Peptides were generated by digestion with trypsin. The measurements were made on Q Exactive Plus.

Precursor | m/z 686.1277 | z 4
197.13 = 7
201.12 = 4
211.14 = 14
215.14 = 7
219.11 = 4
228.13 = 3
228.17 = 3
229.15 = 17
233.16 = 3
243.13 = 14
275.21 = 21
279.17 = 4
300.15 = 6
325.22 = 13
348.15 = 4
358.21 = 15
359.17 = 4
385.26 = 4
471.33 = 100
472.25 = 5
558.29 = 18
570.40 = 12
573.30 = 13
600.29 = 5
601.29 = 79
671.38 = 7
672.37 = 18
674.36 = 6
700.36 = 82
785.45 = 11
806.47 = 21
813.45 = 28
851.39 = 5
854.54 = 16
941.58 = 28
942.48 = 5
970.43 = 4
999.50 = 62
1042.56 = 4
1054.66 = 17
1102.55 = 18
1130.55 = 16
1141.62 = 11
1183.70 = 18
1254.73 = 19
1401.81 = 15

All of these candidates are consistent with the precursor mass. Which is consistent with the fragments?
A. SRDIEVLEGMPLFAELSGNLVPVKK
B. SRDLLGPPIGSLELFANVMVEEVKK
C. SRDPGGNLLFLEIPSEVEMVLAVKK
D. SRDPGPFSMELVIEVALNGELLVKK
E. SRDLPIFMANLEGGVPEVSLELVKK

Option A, SRDIEVLEGMPLFAELSGNLVPVKK.

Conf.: firm
Peak labels:
197.13 → VP internal
201.12 → LS internal
211.14 → PL internal
215.14 → IE-CO internal
219.11 → FA internal
228.13 → NL internal
228.17 → VK internal
243.13 → IE internal
275.21 → y2+
300.15 → LEG internal
325.22 → PVK internal
348.15 → FAE internal
358.21 → PLF internal
359.17 → b3+
471.33 → y4+
472.25 → b4+
558.29 → PLFAE internal
570.40 → y5+
573.30 → a5+
601.29 → b5+
671.38 → PLFAEL internal
672.37 → a6+
700.36 → b6+
785.45 → a7+
806.47 → y15++
813.45 → b7+
854.54 → y8+
941.58 → y9+
942.48 → b8+
999.50 → b9+
1054.66 → y10+
1102.55 → a10+
1130.55 → b10+
1183.70 → y11+
1254.73 → y12+
1401.81 → y13+